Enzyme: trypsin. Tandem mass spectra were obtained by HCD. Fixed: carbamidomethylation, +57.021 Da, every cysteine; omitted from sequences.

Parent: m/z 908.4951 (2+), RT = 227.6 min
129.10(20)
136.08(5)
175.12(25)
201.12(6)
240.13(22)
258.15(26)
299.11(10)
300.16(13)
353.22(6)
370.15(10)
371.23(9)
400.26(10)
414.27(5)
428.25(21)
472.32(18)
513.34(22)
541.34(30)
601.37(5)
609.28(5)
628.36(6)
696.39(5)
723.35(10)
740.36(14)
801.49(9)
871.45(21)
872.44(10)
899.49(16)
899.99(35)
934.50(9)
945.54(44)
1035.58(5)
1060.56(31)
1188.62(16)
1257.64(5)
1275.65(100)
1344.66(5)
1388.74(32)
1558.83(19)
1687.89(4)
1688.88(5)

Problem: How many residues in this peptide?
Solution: Residues: 17.

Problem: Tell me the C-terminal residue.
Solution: Arginine [R].

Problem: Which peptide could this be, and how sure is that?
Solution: KEGLISQDGSSLEALLR - almost certain

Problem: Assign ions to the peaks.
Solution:
* 175.12 = y1 +R
* 472.32 = y4 +ALL
* 601.37 = y5 +E
* 801.49 = y7 +SL
* 945.54 = y9 +GS
* 1060.56 = y10 +D
* 1188.62 = y11 +Q
* 1275.65 = y12 +S
* 1388.74 = y13 +I
* 1558.83 = y15 +GL
* 1687.89 = y16 +E
* 258.15 = b2 +KE
* 428.25 = b4 +GL
* 541.34 = b5 +I
* 628.36 = b6 +S
* 871.45 = b8 +QD
* 1344.66 = b13
* 1257.64 = y12-H2O
* 240.13 = b2-H2O
* 400.26 = a4
* 513.34 = a5
* 899.49 = precursor-H2O^2
* 899.99 = precursor-NH3^2
* 201.12 = int(IS)
* 300.16 = int(EGL)
* 371.23 = int(GLIS)
* 1688.88 = y16 M+1